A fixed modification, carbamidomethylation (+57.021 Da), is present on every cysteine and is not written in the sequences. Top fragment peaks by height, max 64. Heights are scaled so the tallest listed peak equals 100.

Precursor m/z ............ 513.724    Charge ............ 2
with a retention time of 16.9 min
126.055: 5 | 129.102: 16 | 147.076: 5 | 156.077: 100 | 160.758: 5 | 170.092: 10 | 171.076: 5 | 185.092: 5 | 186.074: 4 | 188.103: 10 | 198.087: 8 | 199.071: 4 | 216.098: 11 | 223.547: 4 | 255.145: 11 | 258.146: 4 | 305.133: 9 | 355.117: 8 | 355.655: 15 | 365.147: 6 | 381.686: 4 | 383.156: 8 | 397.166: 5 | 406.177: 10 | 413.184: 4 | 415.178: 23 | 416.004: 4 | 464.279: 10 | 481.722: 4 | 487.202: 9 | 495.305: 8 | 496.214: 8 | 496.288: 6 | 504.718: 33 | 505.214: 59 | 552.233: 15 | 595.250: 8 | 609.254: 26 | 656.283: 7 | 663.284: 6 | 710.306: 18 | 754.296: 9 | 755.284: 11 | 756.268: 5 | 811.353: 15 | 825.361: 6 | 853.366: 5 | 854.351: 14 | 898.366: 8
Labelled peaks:
mz,ion
156.08,y1
255.15,y2
415.18,y3
552.23,y4
609.25,y5
305.13,y5++
710.31,y6
355.66,y6++
811.35,y7
406.18,y7++
216.10,b2
397.17,y7-H2O++
198.09,b2-H2O
199.07,b2-NH3
595.25,b6-NH3
754.30,b7-H2O
755.28,b7-NH3
853.37,b8-H2O
854.35,b8-NH3
188.10,a2
504.72,precursor-H2O++
505.21,precursor-NH3++
355.12,int. GHC
Assignment: QSTTGHCVH [very strong, 99%]
PTMs: only the fixed ones
Calculated mass: 1025.4349 Da
Share of listed intensity explained: 72%
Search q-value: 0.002

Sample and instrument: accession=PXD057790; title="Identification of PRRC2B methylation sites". The sample is from Homo sapiens. Experimental condition: strain: HEK 293T; extract: chymotrypsin digest. Proteolytic enzyme: chymotrypsin. Spectra were acquired by HCD fragmentation; the instrument was Q Exactive.